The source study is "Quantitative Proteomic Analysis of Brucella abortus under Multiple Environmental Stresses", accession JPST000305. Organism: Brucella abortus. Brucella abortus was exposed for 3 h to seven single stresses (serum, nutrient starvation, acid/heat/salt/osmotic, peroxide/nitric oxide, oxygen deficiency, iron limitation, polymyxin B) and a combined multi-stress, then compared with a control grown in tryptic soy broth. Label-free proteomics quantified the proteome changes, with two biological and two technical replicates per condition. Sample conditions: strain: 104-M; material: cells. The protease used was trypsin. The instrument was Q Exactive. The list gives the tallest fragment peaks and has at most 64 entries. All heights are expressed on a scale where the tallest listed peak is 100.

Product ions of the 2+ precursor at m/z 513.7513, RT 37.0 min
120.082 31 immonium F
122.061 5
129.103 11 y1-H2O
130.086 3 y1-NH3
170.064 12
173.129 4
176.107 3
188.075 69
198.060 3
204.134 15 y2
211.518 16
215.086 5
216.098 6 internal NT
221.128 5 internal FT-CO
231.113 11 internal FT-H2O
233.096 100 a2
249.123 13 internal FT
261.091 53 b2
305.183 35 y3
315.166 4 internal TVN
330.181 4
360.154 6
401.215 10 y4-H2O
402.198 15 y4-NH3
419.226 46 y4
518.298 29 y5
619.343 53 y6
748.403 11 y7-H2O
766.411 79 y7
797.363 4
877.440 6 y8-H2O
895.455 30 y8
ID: MEFTVNTGK
Probability: 99%
Molecular formula: C44H71N11O15S; Mass error: +2.8 ppm; Matched intensity: 81%; Backbone bonds with an ion: 7 of 8; Protein: DNA-directed RNA polymerase subunit alpha (rpoA, Q57CT2); Protein positions: 143-151; Taxon: Brucella abortus; Order taken from the database: G8-K9